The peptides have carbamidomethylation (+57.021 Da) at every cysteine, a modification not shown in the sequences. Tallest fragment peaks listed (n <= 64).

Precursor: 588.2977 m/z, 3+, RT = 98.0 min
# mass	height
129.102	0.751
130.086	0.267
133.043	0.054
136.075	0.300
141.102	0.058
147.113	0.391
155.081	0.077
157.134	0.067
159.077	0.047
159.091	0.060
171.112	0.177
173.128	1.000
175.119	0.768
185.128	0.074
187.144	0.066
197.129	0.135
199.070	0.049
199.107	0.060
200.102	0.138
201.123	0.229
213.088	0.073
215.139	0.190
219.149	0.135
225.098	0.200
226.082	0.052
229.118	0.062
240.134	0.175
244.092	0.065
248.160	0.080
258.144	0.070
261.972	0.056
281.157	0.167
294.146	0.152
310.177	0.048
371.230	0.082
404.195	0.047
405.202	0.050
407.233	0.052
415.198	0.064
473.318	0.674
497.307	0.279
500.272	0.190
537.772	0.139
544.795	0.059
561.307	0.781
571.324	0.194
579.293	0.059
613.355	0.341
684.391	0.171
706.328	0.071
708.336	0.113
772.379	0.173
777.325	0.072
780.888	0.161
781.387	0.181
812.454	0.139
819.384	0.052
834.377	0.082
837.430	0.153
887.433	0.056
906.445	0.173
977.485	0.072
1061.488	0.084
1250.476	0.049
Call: KEIEIAQNEM(ox)PGLM(ox)K, probability 0.99
Mass error: +4.1 ppm; Bond coverage: 11 of 14; From protein: Adenosylhomocysteinase (TRIADDRAFT_63278, B3RVD8); Observed mass: 1761.871 Da
What each peak is: y1 (147.113) | y2 (294.146) | y3 (407.233) | y5 (561.307) | y5++ (281.157) | y6 (708.336) | b2 (258.144) | b3 (371.230) | b4 (500.272) | b5 (613.355) | b6 (684.391) | b7 (812.454) | y1-H2O (129.102) | y1-NH3 (130.086) | y5-CH4SO (497.307) | y7-H2O (819.384) | y8-CH4SO (887.433) | y9-H2O (1061.488) | b2-H2O (240.134) | M(ox)PGL internal (415.198)

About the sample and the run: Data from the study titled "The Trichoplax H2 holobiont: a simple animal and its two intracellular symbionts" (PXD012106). Taxonomy: Trichoplax sp. H2. Experimental condition: material: whole animals. The protease used was trypsin. For these measurements the instrument was Q Exactive and fragmentation was done by HCD.